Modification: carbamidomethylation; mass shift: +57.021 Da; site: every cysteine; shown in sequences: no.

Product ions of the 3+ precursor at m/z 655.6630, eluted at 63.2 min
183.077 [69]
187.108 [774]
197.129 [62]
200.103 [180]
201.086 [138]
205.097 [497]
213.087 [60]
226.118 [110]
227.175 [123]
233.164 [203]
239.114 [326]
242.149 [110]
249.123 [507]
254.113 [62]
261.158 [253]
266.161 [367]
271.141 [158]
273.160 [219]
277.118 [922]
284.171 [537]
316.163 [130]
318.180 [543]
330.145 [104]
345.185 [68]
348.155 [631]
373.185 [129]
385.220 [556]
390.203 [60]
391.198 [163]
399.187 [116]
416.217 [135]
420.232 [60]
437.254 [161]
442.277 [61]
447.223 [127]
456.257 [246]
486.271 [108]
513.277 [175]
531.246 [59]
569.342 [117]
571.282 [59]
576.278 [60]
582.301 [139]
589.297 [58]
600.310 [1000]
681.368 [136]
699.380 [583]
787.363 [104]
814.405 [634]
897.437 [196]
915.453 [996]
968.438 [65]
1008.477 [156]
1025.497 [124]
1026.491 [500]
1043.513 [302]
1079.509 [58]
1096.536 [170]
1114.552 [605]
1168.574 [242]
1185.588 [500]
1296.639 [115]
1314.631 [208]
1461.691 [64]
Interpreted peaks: y2 at 284.171 | y3 at 385.220 | y4 at 513.277 | y5 at 600.310 | y6 at 699.380 | y7 at 814.405 | y8 at 915.453 | y9 at 1043.513 | y10 at 1114.552 | y11 at 1185.588 | y12 at 1314.631 | y13 at 1461.691 | b2 at 187.108 | b4 at 391.198 | y2-H2O at 266.161 | y5-H2O at 582.301 | y6-H2O at 681.368 | y8-H2O at 897.437 | y9-H2O at 1025.497 | y9-NH3 at 1026.491 | y10-H2O at 1096.536 | b3-H2O at 316.163 | b4-H2O at 373.185 | b5-H2O at 486.271 | int. EA-H2O at 183.077 | int. AQ at 200.103 | int. EA at 201.086 | int. FG at 205.097 | int. LF-CO at 233.164 | int. TH at 239.114 | int. FE-CO at 249.123 | int. LF at 261.158 | int. AAQ at 271.141 | int. FE at 277.118 | int. FGL at 318.180 | int. FEA-H2O at 330.145 | int. FEA at 348.155 | int. LFE at 390.203 | int. VSQT at 416.217 | int. GLFE at 447.223
Best candidate: SVFGLFEAAQTDVSQTHK
Certainty: 99%
Mods: none; Elemental formula: C87H133N23O29; Bonds covered: 14 of 17; Species: Leishmania mexicana; Measured neutral mass: 1963.967 Da; Residues the ladder does not order: S1-V2, F3-G4, H17-K18

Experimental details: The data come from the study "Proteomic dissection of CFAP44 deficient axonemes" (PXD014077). Sample: Leishmania mexicana MHOM/GT/2001/U1103. Recorded for this sample: strain: MHOM/GT/2001/U1103 Cas9 T7; material: flagellar skeletons (axonemes) of promastigotes; genotype: parental (Cas9 T7); extract: detergent- and salt-insoluble flagellar skeleton fraction. Proteolytic enzyme: trypsin. Precursors were fragmented using HCD; instrument: Q Exactive.